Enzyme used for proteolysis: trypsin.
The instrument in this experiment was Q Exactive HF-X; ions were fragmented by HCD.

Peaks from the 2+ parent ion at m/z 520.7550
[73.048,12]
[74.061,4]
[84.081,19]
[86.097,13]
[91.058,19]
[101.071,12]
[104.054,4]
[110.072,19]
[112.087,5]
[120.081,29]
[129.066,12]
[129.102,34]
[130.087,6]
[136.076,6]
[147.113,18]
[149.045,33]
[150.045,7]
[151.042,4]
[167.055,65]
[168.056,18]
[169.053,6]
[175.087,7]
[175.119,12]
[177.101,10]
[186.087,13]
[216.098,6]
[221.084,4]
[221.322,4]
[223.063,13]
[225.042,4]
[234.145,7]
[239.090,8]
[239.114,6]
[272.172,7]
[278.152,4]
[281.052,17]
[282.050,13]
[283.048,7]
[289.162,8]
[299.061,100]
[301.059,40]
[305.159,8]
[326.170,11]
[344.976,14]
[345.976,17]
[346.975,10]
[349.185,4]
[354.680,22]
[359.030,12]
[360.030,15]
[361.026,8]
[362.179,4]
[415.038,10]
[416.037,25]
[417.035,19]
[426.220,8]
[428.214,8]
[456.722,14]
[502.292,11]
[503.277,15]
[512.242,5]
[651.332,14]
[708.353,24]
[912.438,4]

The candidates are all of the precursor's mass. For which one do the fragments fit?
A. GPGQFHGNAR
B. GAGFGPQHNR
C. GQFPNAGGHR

B. Matched b and y fragment ions: 1 for A, 12 for B and 6 for C.

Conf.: 99%
Matched peaks:
  175.12 y1+
  289.16 y2+
  426.22 y3+
  651.33 y5+
  326.17 y5++
  708.35 y6+
  354.68 y6++
  428.21 y7++
  912.44 y8+
  456.72 y8++
  129.07 b2+
  186.09 b3+
  101.07 a2+
  512.24 p-NH3++
  110.07 imm H
  112.09 imm R-NH3
  120.08 imm F